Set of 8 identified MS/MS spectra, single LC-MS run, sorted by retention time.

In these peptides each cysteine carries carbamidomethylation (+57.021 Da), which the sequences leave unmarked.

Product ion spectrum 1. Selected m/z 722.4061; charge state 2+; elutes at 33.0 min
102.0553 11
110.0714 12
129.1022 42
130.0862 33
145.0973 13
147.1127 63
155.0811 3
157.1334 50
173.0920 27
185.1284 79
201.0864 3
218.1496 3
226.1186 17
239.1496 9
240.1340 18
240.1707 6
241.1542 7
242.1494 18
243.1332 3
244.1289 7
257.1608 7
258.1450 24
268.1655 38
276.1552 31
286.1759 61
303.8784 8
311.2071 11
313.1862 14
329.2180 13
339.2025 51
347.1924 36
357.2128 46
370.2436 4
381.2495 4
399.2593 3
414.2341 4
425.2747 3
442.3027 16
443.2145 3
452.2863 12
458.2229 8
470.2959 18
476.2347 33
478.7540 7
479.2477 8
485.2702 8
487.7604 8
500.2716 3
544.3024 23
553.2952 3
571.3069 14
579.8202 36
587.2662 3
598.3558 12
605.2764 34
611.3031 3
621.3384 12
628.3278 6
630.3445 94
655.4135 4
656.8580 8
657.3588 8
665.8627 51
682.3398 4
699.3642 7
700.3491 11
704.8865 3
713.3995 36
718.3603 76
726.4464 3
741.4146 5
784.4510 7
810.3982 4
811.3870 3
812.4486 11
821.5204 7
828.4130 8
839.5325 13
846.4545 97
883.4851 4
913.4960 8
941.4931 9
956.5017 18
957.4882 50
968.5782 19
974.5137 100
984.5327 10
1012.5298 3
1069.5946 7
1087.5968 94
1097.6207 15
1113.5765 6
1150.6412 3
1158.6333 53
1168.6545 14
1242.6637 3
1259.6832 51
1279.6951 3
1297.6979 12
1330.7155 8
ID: LATALQKLEEAEK 99%
Formula: C63H110N16O22 | Calculated mass: 1442.7981 Da | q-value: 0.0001 | Neutral mass: 1442.798 Da
Interpreted peaks: 974.5137 y8 | 846.4545 y7 | 630.3445 y11^2 | 1087.5968 y9 | 185.1284 b2 | 718.3603 y6 | 147.1127 y1 | 286.1759 b3 | 1158.6333 y10 | 339.2025 b4-H2O | 1259.6832 y11 | 665.8627 y12^2 | 157.1334 a2 | 957.4882 y8-NH3 | 357.2128 b4 | 129.1022 y1-H2O | 268.1655 b3-H2O | 347.1924 y3 | 713.3995 precursor-H2O^2 | 579.8202 y10^2 | 605.2764 y5 | 476.2347 y4 | 130.0862 y1-NH3 | 276.1552 y2 | 173.0920 internal AT | 258.1450 y2-H2O | 544.3024 y9^2 | 968.5782 b9 | 470.2959 b5 | 956.5017 y8-H2O | 242.1494 internal LQ | 226.1186 internal ATA-H2O | 442.3027 a5 | 1097.6207 b10 | 571.3069 y10-NH3^2 | 313.1862 internal ALQ | 1168.6545 b11 | 839.5325 b8 | 145.0973 internal AT-CO | 329.2180 a4 | 621.3384 y11-H2O^2 | 452.2863 b5-H2O | 1297.6979 b12 | 598.3558 b6 | 700.3491 y6-H2O | 102.0553 immonium E | 1330.7155 y12 | 657.3588 y12-H2O^2 iso1 | 479.2477 y8-NH3^2 | 656.8580 y12-H2O^2 | 487.7604 y8^2 | 458.2229 y4-H2O | 257.1608 internal QK | 244.1289 internal ATA | 478.7540 y8-H2O^2 | 821.5204 b8-H2O | 1069.5946 y9-H2O | 370.2436 internal LQK | 414.2341 internal TALQ | 500.2716 internal KLEE | 201.0864 internal EA | 1279.6951 b12-H2O | 587.2662 y5-H2O | 443.2145 internal LEEA | 726.4464 b7 | 243.1332 internal LE | 1150.6412 b11-H2O | 1242.6637 y11-NH3 | 155.0811 internal AT-H2O

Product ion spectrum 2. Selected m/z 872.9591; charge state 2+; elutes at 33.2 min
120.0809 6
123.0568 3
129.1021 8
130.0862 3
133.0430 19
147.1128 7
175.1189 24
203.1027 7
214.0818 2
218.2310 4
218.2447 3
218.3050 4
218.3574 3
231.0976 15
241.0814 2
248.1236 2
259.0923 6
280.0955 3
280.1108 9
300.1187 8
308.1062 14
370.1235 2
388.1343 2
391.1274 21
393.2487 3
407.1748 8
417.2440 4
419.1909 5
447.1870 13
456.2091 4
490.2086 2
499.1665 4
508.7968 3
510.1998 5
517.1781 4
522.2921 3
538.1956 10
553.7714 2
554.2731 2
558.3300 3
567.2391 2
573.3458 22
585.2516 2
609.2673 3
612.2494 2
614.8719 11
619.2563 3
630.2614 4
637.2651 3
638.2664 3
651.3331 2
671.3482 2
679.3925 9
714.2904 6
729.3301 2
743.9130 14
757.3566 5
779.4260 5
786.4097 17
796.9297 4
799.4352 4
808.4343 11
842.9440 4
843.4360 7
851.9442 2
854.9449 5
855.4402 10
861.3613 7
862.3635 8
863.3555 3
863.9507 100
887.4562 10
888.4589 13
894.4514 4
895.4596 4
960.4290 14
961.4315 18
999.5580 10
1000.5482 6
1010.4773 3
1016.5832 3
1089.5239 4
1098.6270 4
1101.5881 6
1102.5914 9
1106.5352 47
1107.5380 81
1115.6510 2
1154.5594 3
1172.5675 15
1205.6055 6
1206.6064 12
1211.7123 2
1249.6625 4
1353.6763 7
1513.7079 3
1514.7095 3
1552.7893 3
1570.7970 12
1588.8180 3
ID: EEEELVSLKDRIER 99%
Formula: C73H125N21O28 | Calculated mass: 1743.9003 Da | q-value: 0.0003 | Protein: Troponin T, cardiac muscle (TNNT2, P45379) | Neutral mass: 1743.904 Da
Interpreted peaks: 863.9507 precursor-H2O^2 | 175.1189 y1 | 573.3458 y4 | 1172.5675 b10 | 231.0976 a2 | 743.9130 y12^2 | 1570.7970 b13 | 614.8719 y10^2 | 808.4343 y13^2 | 999.5580 y8-NH3 | 679.3925 y11^2 | 259.0923 b2 | 499.1665 b4-H2O | 1098.6270 y9-NH3 | 517.1781 b4 | 630.2614 b5 | 799.4352 y6-NH3 | 417.2440 y3 | 1016.5832 y8 | 508.7968 y8^2 | 1552.7893 b13-H2O | 558.3300 y9^2 | 1154.5594 b10-H2O | 388.1343 b3 | 241.0814 b2-H2O | 729.3301 b6 | 1115.6510 y9 | 370.1235 b3-H2O | 671.3482 y5-NH3 | 612.2494 b5-H2O | 1211.7123 y10-NH3
Further peaks fit a co-eluting peptide: TECFVPDDKEEFVK (2+), giving 147.1128 y1 | 391.1274 b3 | 393.2487 y3 | 522.2921 y4 | 538.1956 b4 | 637.2651 b5 | 651.3331 y5 | 779.4260 y6 | 894.4514 y7 | 1106.5352 y9 | 1205.6055 y10

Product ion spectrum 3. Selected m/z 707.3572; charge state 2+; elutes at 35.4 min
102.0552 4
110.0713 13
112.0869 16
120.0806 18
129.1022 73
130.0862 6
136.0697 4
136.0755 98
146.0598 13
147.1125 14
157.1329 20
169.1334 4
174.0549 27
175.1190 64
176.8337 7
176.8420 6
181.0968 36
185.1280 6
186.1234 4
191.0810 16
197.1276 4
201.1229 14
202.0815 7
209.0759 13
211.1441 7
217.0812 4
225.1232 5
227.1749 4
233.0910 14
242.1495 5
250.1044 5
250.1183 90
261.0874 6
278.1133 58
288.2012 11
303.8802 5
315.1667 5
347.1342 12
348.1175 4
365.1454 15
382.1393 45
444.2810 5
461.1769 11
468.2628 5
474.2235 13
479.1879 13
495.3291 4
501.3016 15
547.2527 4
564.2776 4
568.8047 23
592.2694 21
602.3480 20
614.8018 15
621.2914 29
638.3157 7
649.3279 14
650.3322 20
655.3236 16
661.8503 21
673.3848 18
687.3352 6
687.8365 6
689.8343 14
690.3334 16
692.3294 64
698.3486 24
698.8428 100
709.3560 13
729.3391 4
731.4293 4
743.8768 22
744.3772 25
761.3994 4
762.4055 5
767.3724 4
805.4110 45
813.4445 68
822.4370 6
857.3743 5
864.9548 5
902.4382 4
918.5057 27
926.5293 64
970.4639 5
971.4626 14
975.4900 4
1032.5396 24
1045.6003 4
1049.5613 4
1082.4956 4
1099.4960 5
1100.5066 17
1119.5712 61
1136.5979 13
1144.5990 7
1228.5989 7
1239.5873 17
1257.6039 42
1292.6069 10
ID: NYSNLLAFCRR 99%
Formula: C61H96N20O17S | Calculated mass: 1412.6983 Da | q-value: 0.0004 | Protein: Metaxin-2 (MTX2, O75431) | Neutral mass: 1412.700 Da
Interpreted peaks: 698.8428 precursor-NH3^2 | 136.0755 immonium Y | 250.1183 a2 | 175.1190 y1 | 692.3294 y5-NH3 | 1119.5712 y9-NH3 | 278.1133 b2 | 805.4110 y6-NH3 | 621.2914 y4-NH3 | 918.5057 y7-NH3 | 1032.5396 y8-NH3 | 698.3486 precursor-H2O^2 | 568.8047 y9^2 | 592.2694 b5 | 157.1329 internal LA-CO | 650.3322 y10^2 | 120.0806 immonium F | 1239.5873 b10 | 112.0869 immonium R-NH3 | 365.1454 b3 | 1136.5979 y9 | 474.2235 y3-NH3 | 479.1879 b4 | 709.3560 y5 | 347.1342 b3-H2O | 461.1769 b4-H2O | 202.0815 internal SN | 638.3157 y4 | 822.4370 y6 | 687.3352 b6-H2O | 261.0874 b2-NH3 | 185.1280 internal LA | 468.2628 y7^2 | 315.1667 internal SNL | 1049.5613 y8 | 227.1749 internal LL | 348.1175 b3-NH3 | 564.2776 a5

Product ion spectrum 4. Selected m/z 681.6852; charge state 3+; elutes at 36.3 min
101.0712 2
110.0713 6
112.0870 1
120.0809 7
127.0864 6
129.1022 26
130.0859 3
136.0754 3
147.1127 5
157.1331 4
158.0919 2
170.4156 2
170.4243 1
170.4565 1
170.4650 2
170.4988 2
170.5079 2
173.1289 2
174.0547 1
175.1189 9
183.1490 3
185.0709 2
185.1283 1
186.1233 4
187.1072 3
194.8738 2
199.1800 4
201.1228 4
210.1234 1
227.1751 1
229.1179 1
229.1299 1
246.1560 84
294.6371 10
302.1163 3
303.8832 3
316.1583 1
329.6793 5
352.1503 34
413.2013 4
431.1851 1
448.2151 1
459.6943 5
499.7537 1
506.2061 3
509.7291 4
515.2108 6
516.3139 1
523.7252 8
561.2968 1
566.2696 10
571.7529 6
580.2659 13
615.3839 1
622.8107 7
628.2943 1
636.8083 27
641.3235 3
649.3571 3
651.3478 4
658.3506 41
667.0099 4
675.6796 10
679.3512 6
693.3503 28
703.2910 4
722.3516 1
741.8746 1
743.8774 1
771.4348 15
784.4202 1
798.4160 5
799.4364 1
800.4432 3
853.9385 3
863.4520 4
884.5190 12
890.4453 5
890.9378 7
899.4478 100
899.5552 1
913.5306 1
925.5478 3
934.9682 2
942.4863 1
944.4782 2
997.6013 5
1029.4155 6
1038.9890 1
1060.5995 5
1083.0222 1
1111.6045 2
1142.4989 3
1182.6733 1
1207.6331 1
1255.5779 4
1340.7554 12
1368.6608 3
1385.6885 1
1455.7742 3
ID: CRRDDGTGQLLLPLSDAR 99%
Formula: C83H143N29O29S | Calculated mass: 2042.0327 Da | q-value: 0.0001 | Protein: Plectin (PLEC, Q15149) | Neutral mass: 2042.034 Da
Interpreted peaks: 899.4478 b16^2 | 246.1560 y2 | 658.3506 y6 | 352.1503 b5^2 | 693.3503 b12^2 | 636.8083 b11^2 | 771.4348 y7 | 580.2659 b10^2 | 884.5190 y8 | 1340.7554 y13 | 294.6371 b4^2 | 675.6796 precursor-H2O^3 | 175.1189 y1 | 523.7252 b9^2 | 890.9378 b16-NH3^2 | 571.7529 b10-NH3^2 | 515.2108 b9-NH3^2 | 1029.4155 b9-NH3 | 798.4160 b14^2 | 459.6943 b8^2 | 329.6793 y6^2 | 997.6013 y9 | 890.4453 b16-H2O^2 | 703.2910 b5 | 201.1228 internal LS | 413.2013 internal PLSD | 199.1800 internal LL-CO | 1255.5779 b11-NH3 | 1142.4989 b10-NH3 | 1368.6608 b12-NH3 | 1455.7742 y14 | 641.3235 y6-NH3 | 158.0919 y1-NH3 | 934.9682 b17^2 | 101.0712 immonium Q | 173.1289 internal LS-CO | 229.1299 y2-NH3 | 431.1851 b7^2 | 448.2151 y4 | 1385.6885 b12 | 561.2968 y5 | 1182.6733 y11 | 227.1751 internal LL | 628.2943 b11-NH3^2 | 741.8746 b13^2 | 112.0870 immonium R-NH3

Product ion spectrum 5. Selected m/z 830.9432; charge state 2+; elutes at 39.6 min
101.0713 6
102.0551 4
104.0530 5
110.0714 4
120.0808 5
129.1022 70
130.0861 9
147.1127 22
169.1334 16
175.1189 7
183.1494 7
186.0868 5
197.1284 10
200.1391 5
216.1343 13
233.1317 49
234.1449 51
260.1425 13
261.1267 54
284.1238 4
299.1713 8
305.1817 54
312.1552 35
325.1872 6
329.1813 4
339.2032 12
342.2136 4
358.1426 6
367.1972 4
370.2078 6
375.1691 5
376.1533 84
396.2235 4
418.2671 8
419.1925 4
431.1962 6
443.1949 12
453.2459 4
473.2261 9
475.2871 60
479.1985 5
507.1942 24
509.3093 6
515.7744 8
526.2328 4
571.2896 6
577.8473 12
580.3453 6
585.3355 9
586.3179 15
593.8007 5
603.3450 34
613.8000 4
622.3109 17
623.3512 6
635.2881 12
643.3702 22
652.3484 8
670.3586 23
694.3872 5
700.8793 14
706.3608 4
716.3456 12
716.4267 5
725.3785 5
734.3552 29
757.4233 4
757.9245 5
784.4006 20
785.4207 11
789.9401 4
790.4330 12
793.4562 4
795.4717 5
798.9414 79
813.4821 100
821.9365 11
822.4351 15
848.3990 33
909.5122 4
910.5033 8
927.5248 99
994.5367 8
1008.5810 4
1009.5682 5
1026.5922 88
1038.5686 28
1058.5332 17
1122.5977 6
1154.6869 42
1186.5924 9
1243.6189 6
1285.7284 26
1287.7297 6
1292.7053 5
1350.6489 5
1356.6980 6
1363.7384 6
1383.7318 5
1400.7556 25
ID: M[Oxidation]LDMKVNPIQGLASK 99%
Formula: C71H125N19O22S2 | Calculated mass: 1659.8688 Da | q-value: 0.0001 | Protein: Cytochrome c oxidase subunit 4 isoform 1, mitochondrial (COX4I1, P13073) | Neutral mass: 1659.872 Da
Interpreted peaks: 813.4821 y8 | 927.5248 y9 | 1026.5922 y10 | 376.1533 b3 | 798.9414 precursor-CH4SO^2 | 129.1022 y1-H2O | 475.2871 y5 | 261.1267 b2 | 305.1817 y3 | 234.1449 y2 | 233.1317 a2 | 1154.6869 y11 | 312.1552 b3-CH4SO | 603.3450 y6 | 848.3990 b7 | 734.3552 b6 | 1285.7284 y12 | 1400.7556 y13 | 507.1942 b4 | 670.3586 b6-CH4SO | 643.3702 y12^2 | 147.1127 y1 | 784.4006 b7-CH4SO | 1058.5332 b9 | 622.3109 b11^2 | 586.3179 y6-NH3 | 822.4351 precursor-NH3^2 | 700.8793 y13^2 | 260.1425 internal MK | 216.1343 y2-H2O | 635.2881 b5 | 443.1949 b4-CH4SO | 716.3456 b6-H2O | 577.8473 y11^2 | 339.2032 internal PIQ | 821.9365 precursor-H2O^2 | 197.1284 b2-CH4SO | 130.0861 y1-NH3 | 473.2261 b8^2 | 1186.5924 b10 | 585.3355 y6-H2O | 418.2671 y4 | 994.5367 b9-CH4SO | 299.1713 internal IQG | 910.5033 y9-NH3 | 1356.6980 b12 | 580.3453 internal PIQGLA | 101.0713 immonium Q | 509.3093 internal PIQGL | 1122.5977 b10-CH4SO | 325.1872 internal NPI | 1243.6189 b11 | 571.2896 b5-CH4SO | 358.1426 b3-H2O | 1363.7384 b13-CH4SO | 370.2078 internal QGLA | 1383.7318 y13-NH3 | 593.8007 b10^2 | 1292.7053 b12-CH4SO | 1009.5682 y10-NH3 | 375.1691 internal DMK | 757.9245 y14^2 iso1 | 716.4267 y7 | 795.4717 y8-H2O | 479.1985 a4 | 186.0868 internal QG | 104.0530 immonium M | 613.8000 b11-NH3^2 | 396.2235 internal PIQG | 342.2136 internal KVN | 909.5122 y9-H2O | 757.4233 y14^2 | 706.3608 a6 | 1008.5810 y10-H2O | 453.2459 internal NPIQ | 329.1813 internal GLAS

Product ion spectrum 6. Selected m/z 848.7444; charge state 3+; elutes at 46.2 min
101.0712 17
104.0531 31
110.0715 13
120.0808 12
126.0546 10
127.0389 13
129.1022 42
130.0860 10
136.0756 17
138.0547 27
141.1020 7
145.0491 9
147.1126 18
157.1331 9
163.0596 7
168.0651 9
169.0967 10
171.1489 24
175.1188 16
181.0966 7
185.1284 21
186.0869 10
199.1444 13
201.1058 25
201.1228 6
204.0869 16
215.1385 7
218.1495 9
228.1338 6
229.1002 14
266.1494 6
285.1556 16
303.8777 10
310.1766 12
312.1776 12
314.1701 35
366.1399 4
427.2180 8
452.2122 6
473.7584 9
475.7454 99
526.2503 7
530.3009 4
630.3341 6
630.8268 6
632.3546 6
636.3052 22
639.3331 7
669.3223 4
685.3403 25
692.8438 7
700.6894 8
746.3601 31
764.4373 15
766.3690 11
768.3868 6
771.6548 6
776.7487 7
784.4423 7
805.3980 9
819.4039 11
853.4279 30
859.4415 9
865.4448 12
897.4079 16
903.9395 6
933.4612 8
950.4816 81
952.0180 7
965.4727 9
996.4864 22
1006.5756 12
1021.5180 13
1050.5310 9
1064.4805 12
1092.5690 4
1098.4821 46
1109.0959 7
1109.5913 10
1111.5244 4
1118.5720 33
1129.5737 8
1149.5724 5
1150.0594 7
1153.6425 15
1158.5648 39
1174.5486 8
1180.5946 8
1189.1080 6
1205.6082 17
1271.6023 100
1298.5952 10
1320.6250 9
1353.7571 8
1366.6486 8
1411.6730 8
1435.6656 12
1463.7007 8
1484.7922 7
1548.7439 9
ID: MPPGAEAGSVVLDDSPAPPAPFEHR 99%
Formula: C112H170N30O36S | Calculated mass: 2543.2115 Da | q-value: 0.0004 | Protein: Myosin light chain kinase 3 (MYLK3, Q32MK0) | Neutral mass: 2543.211 Da
Interpreted peaks: 475.7454 y8^2 | 950.4816 y8 | 1158.5648 y23^2 | 1118.5720 y10 | 104.0531 immonium M | 853.4279 y7 | 201.1058 a2 | 685.3403 y5 | 996.4864 b11 | 1205.6082 y11 | 897.4079 b10 | 175.1188 y1 | 229.1002 b2 | 110.0715 immonium H | 1021.5180 y9 | 312.1776 y2 | 1435.6656 y13 | 120.0808 immonium F | 766.3690 y14-NH3^2 | 1548.7439 y14 | 1320.6250 y12 | 933.4612 y8-NH3 | 427.2180 y7^2 | 1150.0594 y23-NH3^2 | 452.2122 internal PPGAE | 266.1494 internal PAP

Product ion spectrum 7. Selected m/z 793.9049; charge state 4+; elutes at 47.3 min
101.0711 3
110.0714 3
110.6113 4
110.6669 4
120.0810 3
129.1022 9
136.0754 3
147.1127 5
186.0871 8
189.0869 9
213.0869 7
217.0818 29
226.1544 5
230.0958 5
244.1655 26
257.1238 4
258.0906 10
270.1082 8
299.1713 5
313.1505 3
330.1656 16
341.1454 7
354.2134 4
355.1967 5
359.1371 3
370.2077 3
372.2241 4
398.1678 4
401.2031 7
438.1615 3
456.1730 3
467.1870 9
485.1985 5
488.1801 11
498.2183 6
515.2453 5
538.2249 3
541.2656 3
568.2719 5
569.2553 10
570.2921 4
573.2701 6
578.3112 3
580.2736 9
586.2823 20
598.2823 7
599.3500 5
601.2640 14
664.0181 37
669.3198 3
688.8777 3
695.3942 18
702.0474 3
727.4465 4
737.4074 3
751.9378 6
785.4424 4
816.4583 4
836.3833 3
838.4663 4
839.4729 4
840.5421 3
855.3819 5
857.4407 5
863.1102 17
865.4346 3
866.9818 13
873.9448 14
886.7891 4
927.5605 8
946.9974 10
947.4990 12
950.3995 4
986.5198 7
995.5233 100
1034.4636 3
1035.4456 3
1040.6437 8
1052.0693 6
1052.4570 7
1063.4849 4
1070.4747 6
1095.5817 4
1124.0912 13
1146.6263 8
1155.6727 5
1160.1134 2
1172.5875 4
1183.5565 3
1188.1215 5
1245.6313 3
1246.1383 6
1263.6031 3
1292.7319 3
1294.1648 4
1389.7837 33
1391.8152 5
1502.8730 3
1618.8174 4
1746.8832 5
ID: SEIANAPDGAGSLPCTELPHDLSLKNIQPK 99%
Formula: C136H222N38O47S | Calculated mass: 3171.5870 Da | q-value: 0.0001 | Protein: Reticulon-4 (RTN4, Q9NQC3) | Neutral mass: 3171.590 Da
Interpreted peaks: 995.5233 y17^2 | 664.0181 y17^3 | 1389.7837 y12 | 217.0818 b2 | 244.1655 y2 | 586.2823 b6 | 695.3942 y12^2 | 863.1102 y24^3 | 330.1656 b3 | 601.2640 internal PCTEL | 866.9818 y15^2 | 1124.0912 y20^2 | 947.4990 y16^2 iso1 | 488.1801 internal PCTE | 258.0906 internal PC | 569.2553 b6-NH3 | 946.9974 y16^2 | 129.1022 y1-H2O | 189.0869 a2 | 927.5605 y8 | 270.1082 internal PDG | 1040.6437 y9 | 186.0871 internal AN | 1052.4570 b12-H2O | 401.2031 b4 | 213.0869 internal PD | 341.1454 internal APDG | 986.5198 y17-H2O^2 | 498.2183 b5-NH3 | 1070.4747 b12 | 751.9378 y13^2 | 1052.0693 y18^2 | 1246.1383 y23^2 iso1 | 1155.6727 y10 | 230.0958 internal PC-CO | 599.3500 y5 | 568.2719 b6-H2O | 485.1985 internal PDGAGS | 515.2453 b5 | 299.1713 internal IAN | 855.3819 b9 | 1188.1215 y22^2 | 226.1544 y2-H2O | 147.1127 y1 | 355.1967 y3-NH3 | 398.1678 internal NAPD | 257.1238 internal ANA | 816.4583 y14^2 | 886.7891 y25^3 | 1294.1648 y24^2 | 1095.5817 y19^2 | 727.4465 y6 | 354.2134 y3-H2O | 372.2241 y3 | 359.1371 internal PCT | 1292.7319 y11 | 370.2077 internal IANA | 1502.8730 y13 | 110.0714 immonium H | 1183.5565 b13 | 101.0711 immonium Q | 1245.6313 y23^2

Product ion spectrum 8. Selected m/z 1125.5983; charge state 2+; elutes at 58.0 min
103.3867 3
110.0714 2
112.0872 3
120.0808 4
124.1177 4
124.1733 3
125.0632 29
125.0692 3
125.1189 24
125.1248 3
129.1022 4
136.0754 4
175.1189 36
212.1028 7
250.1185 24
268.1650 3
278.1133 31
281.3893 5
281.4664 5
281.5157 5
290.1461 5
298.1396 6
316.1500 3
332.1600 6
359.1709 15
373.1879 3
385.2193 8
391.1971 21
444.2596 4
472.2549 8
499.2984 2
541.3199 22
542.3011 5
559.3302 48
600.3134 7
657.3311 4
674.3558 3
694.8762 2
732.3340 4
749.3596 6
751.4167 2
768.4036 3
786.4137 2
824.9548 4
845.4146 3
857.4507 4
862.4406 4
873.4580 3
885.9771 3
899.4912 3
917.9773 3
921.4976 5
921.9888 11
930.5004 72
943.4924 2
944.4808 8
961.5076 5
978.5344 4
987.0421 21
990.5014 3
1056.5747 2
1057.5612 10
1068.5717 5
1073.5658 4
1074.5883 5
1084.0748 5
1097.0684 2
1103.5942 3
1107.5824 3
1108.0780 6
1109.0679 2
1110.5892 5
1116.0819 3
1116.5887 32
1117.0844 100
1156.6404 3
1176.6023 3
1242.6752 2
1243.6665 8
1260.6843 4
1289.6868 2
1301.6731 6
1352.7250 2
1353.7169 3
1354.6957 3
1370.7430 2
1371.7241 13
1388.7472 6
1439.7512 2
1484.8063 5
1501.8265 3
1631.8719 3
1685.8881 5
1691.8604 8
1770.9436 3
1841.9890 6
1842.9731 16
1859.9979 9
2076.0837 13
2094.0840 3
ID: NYLPNFIQSVLSSIDLRDR 99%
Formula: C100H160N28O31 | Calculated mass: 2249.1804 Da | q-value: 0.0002 | Protein: Phosphoglucomutase-like protein 5 (PGM5, Q15124) | Neutral mass: 2249.182 Da
Interpreted peaks: 1117.0844 precursor-NH3^2 | 930.5004 y16^2 | 559.3302 y4 | 175.1189 y1 | 1116.5887 precursor-H2O^2 | 278.1133 b2 | 250.1185 a2 | 541.3199 y4-H2O | 391.1971 b3 | 987.0421 y17^2 | 1842.9731 y16-NH3 | 359.1709 internal PNF | 2076.0837 b18 | 1371.7241 y12-NH3 | 921.9888 y16-NH3^2 | 1057.5612 y9-NH3 | 1859.9979 y16 | 944.4808 y8-NH3 | 472.2549 internal LPNF | 1691.8604 b15 | 1243.6665 y11-NH3 | 385.2193 internal DLR | 600.3134 internal PNFIQ | 212.1028 internal PN | 1388.7472 y12 | 298.1396 internal SID-H2O | 749.3596 b6 | 1841.9890 y16-H2O | 1484.8063 y13-NH3 | 542.3011 y4-NH3 | 1068.5717 y18^2 | 921.4976 y16-H2O^2 | 1074.5883 y9 | 290.1461 y2 | 961.5076 y8 | 978.5344 y17-NH3^2 | 1260.6843 y11 | 824.9548 y14^2 | 136.0754 immonium Y | 120.0808 immonium F | 657.3311 y5-NH3 | 732.3340 b6-NH3 | 857.4507 y7-NH3 | 862.4406 b7 | 1156.6404 y10-NH3 | 674.3558 y5 | 845.4146 b7-NH3 | 990.5014 b8 | 1631.8719 y14-NH3 | 1176.6023 b10 | 112.0872 immonium R-NH3 | 373.1879 b3-H2O | 316.1500 internal SID | 1501.8265 y13 | 873.4580 y15-NH3^2 | 1370.7430 y12-H2O | 751.4167 y13^2 | 1242.6752 y11-H2O | 943.4924 y8-H2O | 694.8762 y12^2 | 1289.6868 b11 | 1056.5747 y9-H2O

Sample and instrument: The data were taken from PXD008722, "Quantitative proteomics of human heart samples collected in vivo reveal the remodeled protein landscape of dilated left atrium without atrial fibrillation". The sample material stems from Homo sapiens. Conditions of this sample: material: right atrium biopsy; clinical group: mitral valve regurgitation; fraction: 6. Protease: trypsin. The instrument in this experiment was Q Exactive; ions were fragmented by HCD.